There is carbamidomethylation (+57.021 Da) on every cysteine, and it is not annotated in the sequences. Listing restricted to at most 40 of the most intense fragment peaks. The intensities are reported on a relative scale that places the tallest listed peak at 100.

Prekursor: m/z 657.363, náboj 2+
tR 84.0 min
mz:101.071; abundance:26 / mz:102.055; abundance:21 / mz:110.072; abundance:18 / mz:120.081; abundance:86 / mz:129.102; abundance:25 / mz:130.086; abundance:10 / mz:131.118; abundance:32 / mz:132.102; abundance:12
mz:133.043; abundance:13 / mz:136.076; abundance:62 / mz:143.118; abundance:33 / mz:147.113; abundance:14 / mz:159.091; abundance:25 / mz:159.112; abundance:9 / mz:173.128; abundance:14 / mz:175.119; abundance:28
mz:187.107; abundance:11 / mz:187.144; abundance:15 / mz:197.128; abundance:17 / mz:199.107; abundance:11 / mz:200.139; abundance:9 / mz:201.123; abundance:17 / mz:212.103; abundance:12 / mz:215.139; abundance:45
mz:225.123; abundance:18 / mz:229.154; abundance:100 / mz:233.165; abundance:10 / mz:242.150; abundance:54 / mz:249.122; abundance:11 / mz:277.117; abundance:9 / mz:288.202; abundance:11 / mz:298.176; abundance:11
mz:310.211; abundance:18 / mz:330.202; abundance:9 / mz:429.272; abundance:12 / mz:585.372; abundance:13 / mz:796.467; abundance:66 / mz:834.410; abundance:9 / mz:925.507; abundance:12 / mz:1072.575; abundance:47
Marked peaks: 175.12 [y1]; 288.20 [y2]; 585.37 [y5]; 796.47 [y7]; 925.51 [y8]; 1072.58 [y9]; 242.15 [b2]; 225.12 [b2-17]; 298.18 [internal PSL]; 101.07 [Imm-Q]; 102.06 [Imm-E]; 120.08 [Imm-F]
Interpretation: IQFEPNPSLIR
Confidence: near certain, 99%
Elemental formula: C60H96N16O17; Protein match: Integrin alpha-1 isoform X1 (itga1, A0A8M9QKV2); Protein's organism: Danio rerio; Observed mass: 1312.711 Da; Order taken from the database: I1-Q2, P5-N6, P7-L9

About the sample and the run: Sample origin: Danio rerio. Larvae lysed, TCA/acetone precipitation, urea, DTT reduction, iodoacetamide alkylation, trypsin digestion, C18 ZipTip cleanup; Easy-nLC II nanoLC on C18 column coupled to Q Exactive, data-dependent top17, 140 min gradient. Sample details: material: whole larvae; time: 6 days post fertilization. The digestion used trypsin. Note that the instrument was Q Exactive.